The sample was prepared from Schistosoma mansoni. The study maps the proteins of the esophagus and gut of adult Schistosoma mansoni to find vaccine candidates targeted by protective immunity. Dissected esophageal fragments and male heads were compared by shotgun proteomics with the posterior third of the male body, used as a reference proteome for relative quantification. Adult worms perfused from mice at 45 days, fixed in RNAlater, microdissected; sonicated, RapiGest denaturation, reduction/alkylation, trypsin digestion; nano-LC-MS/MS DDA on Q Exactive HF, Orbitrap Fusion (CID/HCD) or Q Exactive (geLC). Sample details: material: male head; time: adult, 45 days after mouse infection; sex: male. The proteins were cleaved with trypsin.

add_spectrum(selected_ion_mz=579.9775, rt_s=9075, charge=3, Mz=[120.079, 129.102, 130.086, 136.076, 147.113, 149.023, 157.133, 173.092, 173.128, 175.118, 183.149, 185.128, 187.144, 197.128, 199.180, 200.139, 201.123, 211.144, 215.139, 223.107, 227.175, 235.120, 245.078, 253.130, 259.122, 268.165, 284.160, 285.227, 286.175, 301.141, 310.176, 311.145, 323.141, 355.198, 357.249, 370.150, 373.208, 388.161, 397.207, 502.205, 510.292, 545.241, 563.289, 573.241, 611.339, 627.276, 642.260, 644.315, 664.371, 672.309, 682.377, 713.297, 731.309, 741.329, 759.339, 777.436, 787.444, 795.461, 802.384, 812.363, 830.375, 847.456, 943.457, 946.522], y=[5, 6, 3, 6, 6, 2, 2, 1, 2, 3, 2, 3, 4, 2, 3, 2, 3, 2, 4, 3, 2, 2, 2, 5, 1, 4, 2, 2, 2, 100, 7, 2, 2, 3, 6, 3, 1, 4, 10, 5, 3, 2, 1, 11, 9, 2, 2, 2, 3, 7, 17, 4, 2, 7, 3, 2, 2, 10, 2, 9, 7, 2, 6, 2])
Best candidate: SYHNAVSALLATLSYK 99%
Calculated mass: 1736.9097 Da | Mass error: +0.5 ppm | Intensity explained: 53% | Bond coverage: 13 of 15 | Order not shown by the fragments: S1-H3
Fragment ions:
y(6): 682.38
b(5): 573.24
y(7): 795.46
y(3): 397.21
b(8)-H2O: 812.36
y(5): 611.34
y(2): 310.18
b(8): 830.38
b(6): 672.31
b(7)-H2O: 741.33
y(1): 147.11
b(9): 943.46
y(1)-H2O: 129.10
imm. Y: 136.08
b(4): 502.21
int TL-CO: 187.14
int TL: 215.14
int LAT-H2O: 268.17
b(3): 388.16
y(6)-H2O: 664.37
int LS: 201.12
y(4): 510.29
int LL-CO: 199.18
a(2): 223.11
y(1)-NH3: 130.09
b(7): 759.34
b(3)-H2O: 370.15
int AL: 185.13
int AL-CO: 157.13
a(8): 802.38
int LS-CO: 173.13
int TL-H2O: 197.13
int LAT: 286.18
a(6): 644.32
int LL: 227.18
int AT: 173.09
int ATLS: 373.21